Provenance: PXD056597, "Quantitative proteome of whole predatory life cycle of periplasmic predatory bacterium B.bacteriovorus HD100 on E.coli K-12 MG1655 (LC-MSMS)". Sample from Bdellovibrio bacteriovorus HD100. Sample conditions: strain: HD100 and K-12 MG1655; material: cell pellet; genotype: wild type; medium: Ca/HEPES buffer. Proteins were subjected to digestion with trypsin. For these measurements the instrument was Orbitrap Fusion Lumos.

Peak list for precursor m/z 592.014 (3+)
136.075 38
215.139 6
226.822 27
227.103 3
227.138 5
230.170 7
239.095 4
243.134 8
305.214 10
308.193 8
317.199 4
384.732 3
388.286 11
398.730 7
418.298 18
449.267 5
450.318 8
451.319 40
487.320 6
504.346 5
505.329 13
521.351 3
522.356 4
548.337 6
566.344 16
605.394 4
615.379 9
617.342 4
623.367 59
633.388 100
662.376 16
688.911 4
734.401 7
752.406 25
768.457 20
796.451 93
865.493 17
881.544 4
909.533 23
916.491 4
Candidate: [TMTpro]-LSQYILEGDK[TMTpro]
Assignment confidence: confident
Monoisotopic mass: 1773.0169 Da | Share of listed intensity explained: 80% | Bond coverage: 9 of 9 | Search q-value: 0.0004 | Taxon: Bdellovibrio bacteriovorus | Observed mass: 1773.020 Da
Ion assignments:
- immonium Y, 136.075
- int. LE-CO, 215.139
- int. LE, 243.134
- cleaved tag, 305.214
- b1, 418.298
- y1, 451.319
- b2-H2O, 487.320
- b2, 505.329
- y2-H2O, 548.337
- y2, 566.344
- a3, 605.394
- b3-H2O, 615.379
- y3, 623.367
- b3, 633.388
- y4-H2O, 734.401
- y4, 752.406
- a4, 768.457
- b4, 796.451
- y5, 865.493
- a5, 881.544
- b5, 909.533